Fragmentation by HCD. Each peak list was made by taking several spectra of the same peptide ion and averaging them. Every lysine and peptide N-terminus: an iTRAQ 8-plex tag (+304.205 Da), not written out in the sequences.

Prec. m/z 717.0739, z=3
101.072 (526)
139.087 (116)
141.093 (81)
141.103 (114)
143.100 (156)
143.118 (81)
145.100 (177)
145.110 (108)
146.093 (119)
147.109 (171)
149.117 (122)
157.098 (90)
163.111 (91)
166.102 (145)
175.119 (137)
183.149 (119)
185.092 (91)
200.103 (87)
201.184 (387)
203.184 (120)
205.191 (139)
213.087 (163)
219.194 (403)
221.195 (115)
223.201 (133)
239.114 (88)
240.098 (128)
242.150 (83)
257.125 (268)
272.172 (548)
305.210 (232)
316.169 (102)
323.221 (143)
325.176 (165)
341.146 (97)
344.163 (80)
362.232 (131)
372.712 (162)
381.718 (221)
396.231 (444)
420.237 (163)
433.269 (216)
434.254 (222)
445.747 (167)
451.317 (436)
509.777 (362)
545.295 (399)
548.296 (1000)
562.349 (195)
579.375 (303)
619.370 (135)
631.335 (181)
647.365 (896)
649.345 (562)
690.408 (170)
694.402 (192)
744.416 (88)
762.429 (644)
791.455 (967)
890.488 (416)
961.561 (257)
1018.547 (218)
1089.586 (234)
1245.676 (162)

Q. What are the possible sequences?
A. ENTLQQAVGLPDQK - 99%

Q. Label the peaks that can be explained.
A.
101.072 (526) Q immonium
139.087 (116) ?
141.093 (81) ?
141.103 (114) ?
143.100 (156) ?
143.118 (81) ?
145.100 (177) ?
145.110 (108) ?
146.093 (119) ?
147.109 (171) ?
149.117 (122) ?
157.098 (90) VG internal
163.111 (91) ?
166.102 (145) ?
175.119 (137) ?
183.149 (119) ?
185.092 (91) PD-CO internal
200.103 (87) QA internal
201.184 (387) ?
203.184 (120) ?
205.191 (139) ?
213.087 (163) PD internal
219.194 (403) ?
221.195 (115) ?
223.201 (133) ?
239.114 (88) ?
240.098 (128) ?
242.150 (83) LQ internal
257.125 (268) QQ internal
272.172 (548) ?
305.210 (232) tag ion
316.169 (102) ?
323.221 (143) ?
325.176 (165) ?
341.146 (97) PDQ internal
344.163 (80) ?
362.232 (131) ?
372.712 (162) ?
381.718 (221) ?
396.231 (444) y(4)++
420.237 (163) ?
433.269 (216) ?
434.254 (222) b(1)
445.747 (167) ?
451.317 (436) y(1)
509.777 (362) ?
545.295 (399) ?
548.296 (1000) b(2)
562.349 (195) y(2)-NH3
579.375 (303) y(2)
619.370 (135) ?
631.335 (181) b(3)-H2O
647.365 (896) ?
649.345 (562) b(3)
690.408 (170) ?
694.402 (192) y(3)
744.416 (88) b(4)-H2O
762.429 (644) b(4)
791.455 (967) y(4)
890.488 (416) b(5)
961.561 (257) y(6)
1018.547 (218) b(6)
1089.586 (234) b(7)
1245.676 (162) b(9)

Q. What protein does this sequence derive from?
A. Thiol:disulfide interchange protein DsbG (dsbG, P77202), residues 226 to 239.

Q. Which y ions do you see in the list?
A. y1, y2, y3, y4 and y6.

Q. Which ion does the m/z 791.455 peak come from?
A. The signal at m/z 791.455 is annotated y(4): the last 4 residues (PDQK), charge 1+.

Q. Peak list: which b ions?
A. b1, b2, b3, b4, b5, b6, b7 and b9.